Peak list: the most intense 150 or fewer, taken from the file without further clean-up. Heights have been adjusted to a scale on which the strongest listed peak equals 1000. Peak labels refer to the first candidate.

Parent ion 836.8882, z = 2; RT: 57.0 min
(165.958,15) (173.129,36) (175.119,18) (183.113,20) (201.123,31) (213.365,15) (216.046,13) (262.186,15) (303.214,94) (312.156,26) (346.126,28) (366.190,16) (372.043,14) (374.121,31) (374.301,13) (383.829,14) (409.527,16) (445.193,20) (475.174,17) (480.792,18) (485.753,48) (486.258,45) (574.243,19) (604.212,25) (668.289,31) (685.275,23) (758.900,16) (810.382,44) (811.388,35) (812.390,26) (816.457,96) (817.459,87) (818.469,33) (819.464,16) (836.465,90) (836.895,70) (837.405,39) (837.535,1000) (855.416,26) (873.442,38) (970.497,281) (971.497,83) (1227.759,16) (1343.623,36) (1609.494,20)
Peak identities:
970.497: y8
303.214: y2
971.497: y8 13C
485.753: y8 2+
486.258: y8 2+ 13C
873.442: y7
173.129: a2
201.123: b2
374.121: EDE internal
668.289: PPTEQD internal
346.126: TED internal
312.156: b3-H2O
685.275: b6-H2O
183.113: b2-H2O
445.193: b4
175.119: y1
ID: VTEDEEPPTEQDKR [99%]
Mods: none | Mass error: +1.8 ppm | Share of listed intensity explained: 31% | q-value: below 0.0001 | From protein: Importin-11 (Ipo11, Q8K2V6) | Position in protein: 905-918 | Organism: Mus musculus | Observed mass: 1671.762 Da | Stretches of unproven order: V1-T2, E3-D4, P8-D12

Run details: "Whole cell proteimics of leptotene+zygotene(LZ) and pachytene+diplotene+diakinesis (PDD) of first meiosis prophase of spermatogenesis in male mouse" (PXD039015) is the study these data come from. Sample from Mus musculus. enzyme=trypsin. MS2 spectra: HCD, acquired on Q Exactive Plus.